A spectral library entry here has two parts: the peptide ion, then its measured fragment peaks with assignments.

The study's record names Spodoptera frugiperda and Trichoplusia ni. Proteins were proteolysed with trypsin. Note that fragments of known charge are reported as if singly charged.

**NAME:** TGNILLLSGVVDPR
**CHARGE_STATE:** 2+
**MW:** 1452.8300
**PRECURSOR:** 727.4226
peak_mz INTENSITY label
120.0810 40
159.0764 33 b2+
172.0716 10 internal-GN
175.1189 70 y1+
199.1803 11 internal-IL-CO
200.1393 24 internal-NI-CO
215.1388 13
227.1753 21 internal-IL
228.1341 14 internal-NI
245.1247 12 a3+
254.1618 17 y2-H2O+
255.1450 38 y2-NH3+
272.1715 999 y2+
273.1195 182 b3+
285.1558 20 internal-GNI
341.1816 57
342.1297 12
353.2180 13
358.2085 62 a4+
368.1927 12 b4-H2O+
369.1725 20 b4-NH3+
381.2125 13
386.2028 77 b4+
454.2651 54
464.2493 13
471.2924 23 a5+
481.2771 13 b5-H2O+
482.2606 39 b5-NH3+
499.2871 41 b5+
553.3204 20
567.3500 17
568.2861 14
577.3350 10
595.3463 22 b6-NH3+
612.3711 17 b6+
642.3563 33 y6+
681.3743 16
729.3881 70 y7+
794.4623 13
842.4720 79 y8+
955.5563 73 y9+
1068.6406 54 y10+
1135.5841 41
Probability: 99%

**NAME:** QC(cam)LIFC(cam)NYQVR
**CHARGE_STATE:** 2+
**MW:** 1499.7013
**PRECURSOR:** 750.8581
peak_mz INTENSITY label
110.0716 104
116.0708 38
120.0810 187 imm. F
128.0819 60
129.0660 171
129.1024 155
133.0431 44 imm. C(cam)
136.0757 140 imm. Y
146.0924 159
147.1129 56
158.0924 45 y1-NH3+
173.1284 41
175.1190 345 y1+
180.0769 53
187.1441 44
188.1031 40
191.1028 65
197.1287 52
199.1804 70
201.1235 71
215.1391 55
216.0979 93
219.1494 53
228.1340 45 internal-QV
233.1649 72
243.0912 163
244.0745 65
244.1652 45
246.1269 58
266.1498 63
271.0859 241 b2-H2O+
272.0692 453 b2-NH3+
274.1870 64 y2+
287.1349 82
289.0962 271 b2+
294.1450 149
311.1723 113
353.1810 41
357.1579 131
384.1697 154 b3-H2O+
385.1536 327 b3-NH3+
402.1804 188 b3+
402.2444 60 y3+
430.2778 43
497.2544 74 b4-H2O+
498.2415 38 b4-NH3+
499.2650 47
536.2675 44
565.3093 96 y4+
612.3504 54
679.3532 163 y5+
726.3966 58
743.4452 64
825.4635 70
839.3812 395 y6+
954.5045 102
969.4236 48 y7-NH3+
986.4506 999 y7+
989.5811 61
1082.5623 110
1099.5352 445 y8+
1212.6187 334 y9+
1372.6565 43 y10+
1482.6959 187
Probability: 99%

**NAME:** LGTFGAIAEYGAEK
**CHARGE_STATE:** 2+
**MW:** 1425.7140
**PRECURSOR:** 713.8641
peak_mz INTENSITY label
110.0717 149
119.0819 242
120.0811 999 imm. F
129.1026 201 y1-H2O+
130.0866 104 y1-NH3+
136.0759 255 imm. Y
143.1181 88 a2+
147.1129 220 y1+
156.0769 172
159.0770 107 internal-GT
171.0769 93
171.1130 304 b2+
173.1287 153
175.1193 109
183.1131 74
185.1288 106 internal-AI
185.1650 97
187.1443 77
201.0875 79 internal-AE
201.1236 234
203.1182 103
205.0975 148 internal-FG
213.1599 76
215.1392 98
221.1285 317 internal-TF-CO
226.1551 123
227.1390 73
231.1130 78 internal-TF-H2O
233.1292 99
240.1346 70
242.1145 78
242.1511 102 internal-GAI
249.1245 80 internal-TF
254.1503 326 b3-H2O+
258.1462 148 y2-H2O+
262.0861 177
272.1602 311 b3+
276.1348 118 internal-FGA
276.1566 136 y2+
279.1703 118
288.1346 203 internal-GTF-H2O
306.1451 139 internal-GTF
315.2031 86
342.1579 125
347.1019 84
347.1926 139 y3+
373.2237 180
404.2142 413 y4+
416.1941 118
421.1701 119 internal-AEYG
529.2789 145 b6-H2O+
540.3205 71
567.2779 483 y5+
662.3225 90
678.3066 82 y6-H2O+
696.3192 234 y6+
756.3406 75
767.3553 584 y7+
880.4418 327 y8+
894.4501 118
922.4428 145
951.4778 178 y9+
1008.5004 512 y10+
1155.5704 145 y11+
Probability: 99%

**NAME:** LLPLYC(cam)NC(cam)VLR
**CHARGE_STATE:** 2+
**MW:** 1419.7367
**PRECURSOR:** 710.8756
peak_mz INTENSITY label
110.0716 58
115.0868 14
120.0811 116
129.1025 59
130.0862 25
133.0432 23 imm. C(cam)
136.0758 187 imm. Y
141.1018 16
147.1129 41
156.0767 21
158.0929 19 y1-NH3+
169.0972 21
171.1494 22
173.1291 15
175.1191 185 y1+
181.0974 25
183.1494 746 internal-LP-CO
185.1659 20
187.1442 107
197.1294 15
199.1086 13
199.1806 331 a2+
201.1234 24
211.1442 436 internal-LP
213.0866 21
215.1391 92
216.0983 17
227.1755 92 b2+
234.1454 14
235.1435 35
245.1287 19
249.1600 40 internal-LY-CO
270.1454 17
271.1759 15 y2-NH3+
272.1609 15
275.0801 18 internal-C(cam)N
277.1549 22 internal-LY
280.1114 23
288.2029 68 y2+
290.1489 70
324.1004 17 internal-YC(cam)
324.2285 26 b3+
328.1144 33
374.2069 74 internal-PLY
387.2712 41 y3+
547.3028 61 y4+
644.3204 20 y5-NH3+
661.3453 173 y5+
727.3741 26
730.3688 27
804.3530 24 y6-NH3+
808.3123 13 internal-PLYC(cam)NC(cam)
820.3650 17
821.3744 450 y6+
893.4308 22
898.4784 13
967.4146 32 y7-NH3+
983.4246 15
984.4382 999 y7+
1097.5220 344 y8+
1103.5619 15
1176.5618 17
1194.5760 710 y9+
1372.6573 17
Probability: 99%

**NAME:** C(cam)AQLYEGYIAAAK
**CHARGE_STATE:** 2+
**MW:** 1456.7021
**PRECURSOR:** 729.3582
peak_mz INTENSITY label
110.0717 83
113.0713 124
120.0811 92
129.0660 50
129.1025 245 y1-H2O+
130.0865 111 y1-NH3+
133.0432 261 a1+
136.0758 371 imm. Y
138.0553 56
141.0660 200
147.1129 219 y1+
159.0587 49
175.1192 88
186.1238 61
187.0540 143
197.1288 99
200.1032 90 internal-AQ
200.1395 54 y2-H2O+
201.1239 46 y2-NH3+
204.0803 754 a2+
214.1196 49 internal-AAA
214.1550 114 internal-QL-CO
215.0487 78
218.1501 189 y2+
232.0752 491 b2+
242.1501 113 internal-QL
244.1659 48
249.1017 127
249.1594 51 internal-LY-CO
277.1531 56 internal-LY
289.1870 233 y3+
293.1126 90 internal-YE
313.1860 39 internal-AQL
334.1752 83 internal-GYI
342.1232 52 b3-H2O+
343.1065 133 b3-NH3+
350.1350 187 internal-YEG
360.1335 999 b3+
360.2247 370 y4+
388.1862 41
405.2129 103 internal-QLY
445.2099 70
463.2168 68 internal-LYEG
473.2173 86 b4+
473.3084 160 y5+
476.2505 59 internal-AQLY
485.2019 77
492.2071 44
513.1970 55 internal-YEGY
516.2435 76
534.2554 53 internal-QLYE
574.2484 59
598.2881 63
605.2972 58
626.2802 61
636.3734 45 y6+
693.3940 256 y7+
697.3175 45
768.3575 40
822.4425 202 y8+
857.4472 41
985.5019 362 y9+
1098.5852 174 y10+
1209.6194 55 y11-NH3+
Probability: 99%

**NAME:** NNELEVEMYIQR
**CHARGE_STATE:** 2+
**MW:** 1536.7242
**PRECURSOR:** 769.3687
peak_mz INTENSITY label
110.0717 686
120.0811 688
129.1026 220
136.0759 237 imm. Y
145.0609 151
147.1129 187
156.0770 712
173.1287 209
175.1192 683 y1+
180.1019 167
183.0555 163
184.0720 246
186.1236 112
187.0717 112
187.1443 154
195.0401 164
195.0892 146
197.1287 233
199.0716 129
199.1806 142
201.1236 132 internal-EV-CO
211.1440 172
212.0667 491 b2-NH3+
213.1010 323
215.1392 344 internal-EL-CO
226.0832 138 internal-NE-H2O
229.0938 999 b2+
229.1180 158 internal-EV
233.1650 172
243.1336 312 internal-EL
244.0933 229 internal-NE
263.0692 338
286.1516 176 y2-NH3+
288.2032 143
298.1394 153
303.1776 178 y2+
314.1454 238
324.0825 213
324.2281 279
326.1709 161
341.1092 426 b3-NH3+
353.1599 159
358.1343 731 b3+
359.1931 214
362.1372 255
416.2602 179 y3+
487.2148 109
542.3745 322
579.3256 241 y4+
710.3663 426 y5+
724.3649 130
725.3672 189
729.4263 140
739.3366 138
775.2858 143
839.4075 750 y6+
938.4774 860 y7+
948.4503 171
974.5026 148
1049.5129 126 y8-H2O+
1067.5200 935 y8+
1174.6123 362
1180.6056 666 y9+
1309.6509 246 y10+
Probability: 99%